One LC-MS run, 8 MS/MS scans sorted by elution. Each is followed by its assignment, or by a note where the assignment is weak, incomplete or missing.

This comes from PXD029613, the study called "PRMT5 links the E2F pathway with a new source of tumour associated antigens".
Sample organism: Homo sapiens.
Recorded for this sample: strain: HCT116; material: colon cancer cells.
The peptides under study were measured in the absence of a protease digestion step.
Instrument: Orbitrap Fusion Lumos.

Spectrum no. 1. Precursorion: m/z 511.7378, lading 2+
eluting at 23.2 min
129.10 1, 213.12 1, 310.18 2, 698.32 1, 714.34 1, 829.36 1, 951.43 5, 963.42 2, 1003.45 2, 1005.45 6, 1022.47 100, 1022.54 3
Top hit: RETDRGMSA [low]
Neutral mass: 1021.461 Da
Peak assignments:
698.32 → b6-NH3
829.36 → b7-NH3
1022.47 → precursor

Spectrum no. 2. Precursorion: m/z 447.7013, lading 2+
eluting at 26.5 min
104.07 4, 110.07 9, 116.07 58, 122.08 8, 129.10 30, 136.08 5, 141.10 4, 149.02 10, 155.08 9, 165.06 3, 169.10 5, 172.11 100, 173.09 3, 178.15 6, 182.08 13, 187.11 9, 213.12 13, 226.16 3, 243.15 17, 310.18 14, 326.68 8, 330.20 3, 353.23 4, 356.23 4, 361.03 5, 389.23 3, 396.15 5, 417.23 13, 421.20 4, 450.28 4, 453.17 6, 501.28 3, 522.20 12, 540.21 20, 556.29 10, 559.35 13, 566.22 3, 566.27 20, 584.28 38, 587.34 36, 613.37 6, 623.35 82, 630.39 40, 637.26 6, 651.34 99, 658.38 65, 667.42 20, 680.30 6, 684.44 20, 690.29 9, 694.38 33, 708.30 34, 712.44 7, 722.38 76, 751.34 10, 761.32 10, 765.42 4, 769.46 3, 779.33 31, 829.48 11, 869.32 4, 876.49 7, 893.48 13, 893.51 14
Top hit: EEHGSPAAP [very high]
Error: +0.2 ppm
Cleavages seen: 6 of 8
Neutral mass: 893.388 Da
Residues the ladder does not order: E1-H3
Peak assignments:
110.07 → immonium H
116.07 → y1
169.10 → y2-H2O
187.11 → y2
396.15 → b3
453.17 → b4
522.20 → b5-H2O
540.21 → b5
637.26 → b6
680.30 → a7
690.29 → b7-H2O
708.30 → b7
751.34 → a8
761.32 → b8-H2O
779.33 → b8

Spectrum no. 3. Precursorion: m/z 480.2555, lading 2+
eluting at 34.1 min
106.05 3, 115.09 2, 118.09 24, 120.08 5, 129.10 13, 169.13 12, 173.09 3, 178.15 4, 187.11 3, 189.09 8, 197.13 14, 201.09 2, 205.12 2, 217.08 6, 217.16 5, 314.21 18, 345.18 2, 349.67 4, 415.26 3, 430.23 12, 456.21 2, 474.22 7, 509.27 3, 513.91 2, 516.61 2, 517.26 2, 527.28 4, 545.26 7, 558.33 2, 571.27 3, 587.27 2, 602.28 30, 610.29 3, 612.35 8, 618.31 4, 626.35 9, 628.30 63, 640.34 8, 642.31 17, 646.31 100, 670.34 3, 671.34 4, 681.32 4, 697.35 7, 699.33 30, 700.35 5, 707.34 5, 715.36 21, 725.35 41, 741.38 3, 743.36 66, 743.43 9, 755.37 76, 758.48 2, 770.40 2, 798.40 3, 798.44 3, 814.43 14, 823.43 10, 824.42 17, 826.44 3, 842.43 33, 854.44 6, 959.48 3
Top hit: SEKEATPVV [very high]
Error: -0.7 ppm
Cleavages seen: 7 of 8
Neutral mass: 958.496 Da
Residues the ladder does not order: S1-E2
Peak assignments:
118.09 → y1
169.13 → PV-CO internal
173.09 → AT internal
189.09 → a2
197.13 → PV internal
201.09 → EA internal
217.08 → b2
217.16 → y2
314.21 → y3
345.18 → b3
415.26 → y4
430.23 → KEAT internal
456.21 → b4-H2O
474.22 → b4
517.26 → a5
545.26 → b5
618.31 → a6
628.30 → b6-H2O
646.31 → b6
715.36 → a7
725.35 → b7-H2O
743.36 → b7
743.43 → y7
814.43 → a8
824.42 → b8-H2O
842.43 → b8

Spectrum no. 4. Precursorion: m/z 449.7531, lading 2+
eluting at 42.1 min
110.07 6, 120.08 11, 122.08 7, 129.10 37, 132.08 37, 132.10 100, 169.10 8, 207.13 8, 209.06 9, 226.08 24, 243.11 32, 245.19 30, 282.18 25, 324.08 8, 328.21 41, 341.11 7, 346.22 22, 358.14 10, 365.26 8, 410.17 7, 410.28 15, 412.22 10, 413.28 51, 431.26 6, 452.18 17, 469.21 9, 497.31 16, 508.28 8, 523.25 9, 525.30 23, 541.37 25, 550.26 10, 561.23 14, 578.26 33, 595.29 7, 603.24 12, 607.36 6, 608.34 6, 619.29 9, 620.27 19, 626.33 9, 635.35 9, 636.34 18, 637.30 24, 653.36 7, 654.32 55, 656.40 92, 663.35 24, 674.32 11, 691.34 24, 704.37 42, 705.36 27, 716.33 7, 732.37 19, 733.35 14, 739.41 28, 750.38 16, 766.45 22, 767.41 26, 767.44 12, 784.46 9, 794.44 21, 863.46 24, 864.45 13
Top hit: NQDKPALL [very high]
Error: -0.4 ppm
Cleavages seen: 6 of 7
Neutral mass: 897.492 Da
Residues the ladder does not order: P5-A6
Peak assignments:
132.10 → y1
169.10 → PA internal
226.08 → b2-NH3
243.11 → b2
245.19 → y2
282.18 → PAL internal
341.11 → b3-NH3
358.14 → b3
410.28 → KPAL internal
412.22 → DKPA internal
413.28 → y4
469.21 → b4-NH3
541.37 → y5
626.33 → a6
637.30 → b6-NH3
654.32 → b6
656.40 → y6
739.41 → a7
750.38 → b7-NH3
766.45 → y7-H2O
767.41 → b7
767.44 → y7-NH3
784.46 → y7

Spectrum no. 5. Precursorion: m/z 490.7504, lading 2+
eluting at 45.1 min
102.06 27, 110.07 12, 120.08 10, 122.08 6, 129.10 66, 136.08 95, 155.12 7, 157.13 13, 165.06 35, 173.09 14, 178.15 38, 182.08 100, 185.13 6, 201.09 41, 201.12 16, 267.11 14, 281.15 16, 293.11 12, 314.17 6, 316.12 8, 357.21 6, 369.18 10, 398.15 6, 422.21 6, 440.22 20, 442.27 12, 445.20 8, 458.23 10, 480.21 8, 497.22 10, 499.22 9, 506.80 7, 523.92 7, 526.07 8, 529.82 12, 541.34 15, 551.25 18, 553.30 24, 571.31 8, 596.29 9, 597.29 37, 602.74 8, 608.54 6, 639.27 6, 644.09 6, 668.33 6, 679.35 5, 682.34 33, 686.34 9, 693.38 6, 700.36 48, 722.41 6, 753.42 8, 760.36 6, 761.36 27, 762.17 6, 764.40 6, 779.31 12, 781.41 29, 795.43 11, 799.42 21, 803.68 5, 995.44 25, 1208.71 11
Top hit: EEKAIEVY [low] / EEKALEVY [low]
I/L variants: identical fragment masses.
Neutral mass: 979.486 Da
Peak assignments for the leading candidate:
102.06 → a1
136.08 → immonium Y
157.13 → AI-CO internal
182.08 → y1
185.13 → AI internal
281.15 → y2
314.17 → AIE internal
369.18 → b3-H2O
440.22 → b4-H2O
442.27 → EKAI internal
458.23 → b4
553.30 → b5-H2O
571.31 → b5
682.34 → b6-H2O
700.36 → b6
722.41 → y6
781.41 → b7-H2O
799.42 → b7

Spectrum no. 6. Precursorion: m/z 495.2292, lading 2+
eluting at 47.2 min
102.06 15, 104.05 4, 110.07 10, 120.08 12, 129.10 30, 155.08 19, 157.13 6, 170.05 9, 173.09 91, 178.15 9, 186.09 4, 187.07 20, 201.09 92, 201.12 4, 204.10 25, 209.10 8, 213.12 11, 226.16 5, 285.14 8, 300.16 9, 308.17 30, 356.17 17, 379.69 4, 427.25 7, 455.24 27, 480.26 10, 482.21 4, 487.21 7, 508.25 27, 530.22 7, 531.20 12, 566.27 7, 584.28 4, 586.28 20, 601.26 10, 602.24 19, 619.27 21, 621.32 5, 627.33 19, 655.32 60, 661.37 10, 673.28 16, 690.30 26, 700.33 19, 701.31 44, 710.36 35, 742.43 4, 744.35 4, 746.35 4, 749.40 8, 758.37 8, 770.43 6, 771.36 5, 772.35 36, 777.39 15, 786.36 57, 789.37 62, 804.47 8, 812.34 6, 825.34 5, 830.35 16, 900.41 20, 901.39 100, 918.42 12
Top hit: AEVAHFMNA [very high]
Error: +0.2 ppm
Cleavages seen: 8 of 8
Neutral mass: 988.444 Da
Residues the ladder does not order: none
Peak assignments:
102.06 → immonium E
104.05 → immonium M
110.07 → immonium H
120.08 → immonium F
173.09 → a2
186.09 → y2-H2O
187.07 → y2-NH3
201.09 → b2
204.10 → y2
209.10 → AH internal
285.14 → HF internal
300.16 → b3
308.17 → VAH internal
356.17 → AHF internal
455.24 → VAHF internal
480.26 → a5
482.21 → y4
487.21 → AHFM internal
508.25 → b5
530.22 → HFMN internal
602.24 → y5-NH3
619.27 → y5
627.33 → a6
655.32 → b6
673.28 → y6-NH3
690.30 → y6
758.37 → a7
772.35 → y7-NH3
786.36 → b7
789.37 → y7
900.41 → b8
901.39 → y8-NH3
918.42 → y8

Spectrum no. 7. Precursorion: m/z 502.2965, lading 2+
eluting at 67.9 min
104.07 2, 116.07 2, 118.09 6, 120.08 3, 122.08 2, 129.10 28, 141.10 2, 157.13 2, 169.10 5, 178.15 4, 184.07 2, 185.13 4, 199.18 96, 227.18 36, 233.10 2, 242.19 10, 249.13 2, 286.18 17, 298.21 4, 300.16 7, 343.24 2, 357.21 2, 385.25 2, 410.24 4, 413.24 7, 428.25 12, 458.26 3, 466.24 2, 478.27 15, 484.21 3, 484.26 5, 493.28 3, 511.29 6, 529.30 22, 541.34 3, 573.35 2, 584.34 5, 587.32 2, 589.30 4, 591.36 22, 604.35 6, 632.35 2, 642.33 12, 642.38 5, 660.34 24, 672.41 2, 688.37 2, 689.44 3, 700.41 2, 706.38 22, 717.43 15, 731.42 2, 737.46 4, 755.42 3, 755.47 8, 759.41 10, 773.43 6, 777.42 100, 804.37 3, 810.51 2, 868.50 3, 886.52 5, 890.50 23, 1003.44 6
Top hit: LLADLKTMV [very high]
Error: +0.1 ppm
Cleavages seen: 7 of 8
Neutral mass: 1002.578 Da
Residues the ladder does not order: K6-T7
Peak assignments:
118.09 → y1
157.13 → LA-CO internal
185.13 → LA internal
199.18 → a2
227.18 → b2
233.10 → TM internal
242.19 → LK internal
249.13 → y2
298.21 → b3
300.16 → LAD internal
343.24 → LKT internal
357.21 → DLK internal
385.25 → a4
413.24 → b4
428.25 → ADLK internal
458.26 → DLKT internal
478.27 → y4
573.35 → y5-H2O
591.36 → y5
688.37 → y6-H2O
706.38 → y6
737.46 → b7-H2O
755.47 → b7
759.41 → y7-H2O
777.42 → y7
868.50 → b8-H2O
886.52 → b8
890.50 → y8

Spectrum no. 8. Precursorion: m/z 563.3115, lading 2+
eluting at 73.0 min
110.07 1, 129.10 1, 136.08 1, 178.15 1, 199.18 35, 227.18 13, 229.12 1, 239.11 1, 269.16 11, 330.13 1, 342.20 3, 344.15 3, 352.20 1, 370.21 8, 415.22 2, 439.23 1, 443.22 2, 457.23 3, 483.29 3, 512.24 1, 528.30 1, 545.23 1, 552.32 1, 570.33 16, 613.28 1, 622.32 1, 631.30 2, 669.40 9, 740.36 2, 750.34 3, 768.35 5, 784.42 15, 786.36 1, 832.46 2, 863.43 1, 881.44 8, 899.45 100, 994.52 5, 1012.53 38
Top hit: ILDDVSLTHL [very high]
Error: +0.6 ppm
Cleavages seen: 9 of 9
Neutral mass: 1124.608 Da
Residues the ladder does not order: none
Peak assignments:
110.07 → immonium H
199.18 → a2
227.18 → b2
229.12 → LD internal
239.11 → TH internal
269.16 → y2
330.13 → DDV internal
342.20 → b3
344.15 → LDD internal
352.20 → y3-H2O
370.21 → y3
415.22 → DVSL internal
439.23 → SLTH internal
443.22 → LDDV internal
457.23 → b4
483.29 → y4
552.32 → y5-H2O
570.33 → y5
669.40 → y6
784.42 → y7
881.44 → y8-H2O
899.45 → y8
994.52 → b9
1012.53 → y9